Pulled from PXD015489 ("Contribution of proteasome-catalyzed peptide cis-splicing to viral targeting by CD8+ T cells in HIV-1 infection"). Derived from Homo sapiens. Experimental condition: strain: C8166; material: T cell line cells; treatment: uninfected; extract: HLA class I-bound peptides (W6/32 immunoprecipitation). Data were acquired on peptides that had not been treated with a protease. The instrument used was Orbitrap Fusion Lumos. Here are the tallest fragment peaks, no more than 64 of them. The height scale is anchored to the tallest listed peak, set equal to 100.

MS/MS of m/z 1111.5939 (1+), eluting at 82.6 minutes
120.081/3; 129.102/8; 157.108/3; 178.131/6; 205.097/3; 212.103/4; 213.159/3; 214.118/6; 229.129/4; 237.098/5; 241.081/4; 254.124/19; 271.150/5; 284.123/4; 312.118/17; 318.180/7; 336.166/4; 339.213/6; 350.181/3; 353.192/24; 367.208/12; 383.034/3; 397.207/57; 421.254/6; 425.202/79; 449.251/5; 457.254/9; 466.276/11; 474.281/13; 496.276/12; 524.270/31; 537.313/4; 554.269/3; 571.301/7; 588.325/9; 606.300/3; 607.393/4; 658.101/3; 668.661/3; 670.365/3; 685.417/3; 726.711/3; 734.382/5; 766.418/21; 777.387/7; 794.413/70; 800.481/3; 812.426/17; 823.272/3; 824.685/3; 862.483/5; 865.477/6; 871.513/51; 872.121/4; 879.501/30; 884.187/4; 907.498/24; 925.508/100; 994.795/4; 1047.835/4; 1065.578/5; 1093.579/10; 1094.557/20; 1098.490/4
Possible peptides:
1. (pyro)-QEALVNRLW (very high)
Mods: cyclisation to pyroglutamate on the N-terminus
Molecular formula: C51H78N14O14
Mass error: +4.0 ppm
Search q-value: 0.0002
From protein: Coiled-coil domain-containing protein 6 (CCDC6, Q16204)
Location: 210-218
Ions assigned:
205.097 y1
213.159 int. LV
214.118 int. VN
241.081 b2
271.150 int. NR
284.123 a3
312.118 b3
318.180 y2
397.207 a4
425.202 b4
474.281 y3
496.276 a5
524.270 b5
571.301 y4-NH3
588.325 y4
670.365 y5-NH3
766.418 a7
777.387 b7-NH3
794.413 b7
800.481 y6
871.513 y7
879.501 a8
907.498 b8
1093.579 precursor-H2O
1094.557 precursor-NH3